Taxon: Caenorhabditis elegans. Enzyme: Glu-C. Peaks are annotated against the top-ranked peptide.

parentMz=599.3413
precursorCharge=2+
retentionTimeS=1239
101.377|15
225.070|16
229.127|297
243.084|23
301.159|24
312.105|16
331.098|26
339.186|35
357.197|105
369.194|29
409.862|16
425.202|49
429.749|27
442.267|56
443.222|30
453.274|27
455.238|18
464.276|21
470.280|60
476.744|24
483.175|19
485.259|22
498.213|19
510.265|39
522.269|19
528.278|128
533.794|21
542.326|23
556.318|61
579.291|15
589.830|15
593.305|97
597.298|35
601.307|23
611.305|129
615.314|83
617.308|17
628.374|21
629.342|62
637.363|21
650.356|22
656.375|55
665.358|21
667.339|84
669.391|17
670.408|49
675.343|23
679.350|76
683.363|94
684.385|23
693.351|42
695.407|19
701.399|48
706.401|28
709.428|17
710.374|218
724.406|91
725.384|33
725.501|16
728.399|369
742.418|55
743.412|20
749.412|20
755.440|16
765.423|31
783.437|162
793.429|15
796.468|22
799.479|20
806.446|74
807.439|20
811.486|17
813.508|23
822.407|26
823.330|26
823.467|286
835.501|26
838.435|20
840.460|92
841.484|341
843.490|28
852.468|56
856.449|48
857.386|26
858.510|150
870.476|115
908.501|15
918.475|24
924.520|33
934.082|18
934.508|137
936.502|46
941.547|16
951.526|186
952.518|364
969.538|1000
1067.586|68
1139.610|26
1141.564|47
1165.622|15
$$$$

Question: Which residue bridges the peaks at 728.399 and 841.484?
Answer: A gap of 113.085 fits leucine or isoleucine (L/I), residue mass 113.084.

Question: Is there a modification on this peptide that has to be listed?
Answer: No reportable modification.

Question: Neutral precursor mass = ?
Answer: With 1.00728 as the proton mass, (m/z − 1.00728) × 2 = 1196.668 Da.

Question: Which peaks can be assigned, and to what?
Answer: [(670.408, "y(6)"), (528.278, "b(5)"), (615.314, "b(6) +S"), (728.399, "b(7) +L"), (841.484, "b(8) +L"), (969.538, "b(9) +Q"), (453.274, "y(4)-NH3"), (510.265, "b(5)-H2O"), (597.298, "b(6)-H2O"), (710.374, "b(7)-H2O"), (823.467, "b(8)-H2O"), (951.526, "b(9)-H2O"), (952.518, "b(9)-NH3"), (941.547, "a(9)"), (442.267, "internal QSLL")]

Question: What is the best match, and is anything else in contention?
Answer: VSVNQSLLQPL (very high, 98%)